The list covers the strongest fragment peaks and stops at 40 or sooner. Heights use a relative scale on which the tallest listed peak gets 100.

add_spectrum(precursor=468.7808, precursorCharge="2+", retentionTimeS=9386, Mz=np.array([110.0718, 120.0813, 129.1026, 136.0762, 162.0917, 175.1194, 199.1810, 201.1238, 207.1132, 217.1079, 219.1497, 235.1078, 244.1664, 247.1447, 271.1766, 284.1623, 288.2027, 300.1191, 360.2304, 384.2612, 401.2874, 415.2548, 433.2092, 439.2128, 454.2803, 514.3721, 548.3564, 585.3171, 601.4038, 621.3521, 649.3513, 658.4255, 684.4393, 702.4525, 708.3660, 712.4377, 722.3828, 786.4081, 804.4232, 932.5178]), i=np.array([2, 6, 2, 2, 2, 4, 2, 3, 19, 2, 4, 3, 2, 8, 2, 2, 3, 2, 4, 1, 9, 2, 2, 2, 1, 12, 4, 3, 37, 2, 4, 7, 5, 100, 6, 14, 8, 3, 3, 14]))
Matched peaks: 120.0813 imm(F), 175.1194 y1, 201.1238 internal SL, 207.1132 a2, 235.1078 b2, 271.1766 y2-NH3, 288.2027 y2, 384.2612 y3-NH3, 401.2874 y3, 415.2548 internal TSLL, 514.3721 y4, 601.4038 y5, 649.3513 b6, 684.4393 y6-H2O, 702.4525 y6
ID: SFTSLLLR, 0.95
Modified residues: none | Theoretical neutral mass: 935.5440 Da | Share of listed intensity explained: 68% | Bond coverage: 6 of 7 | Observed mass: 935.547 Da | Order taken from the database: S1-F2

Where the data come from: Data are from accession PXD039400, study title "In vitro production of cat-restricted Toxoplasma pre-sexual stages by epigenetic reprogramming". Organisms in this study: Homo sapiens and Toxoplasma gondii RH. The sample: strain: RH AP2XII-1 mAID / AP2XI-2 mAID; material: infected human foreskin fibroblast cells; genotype: AP2XII-1 and AP2XI-2 conditional double knockdown (auxin-inducible degron); treatment: indole-3-acetic acid (AP2 depletion); time: 48 h; medium: DMEM with 10% fetal bovine serum. Proteolytic enzyme: trypsin. For these measurements the instrument was Q Exactive HF.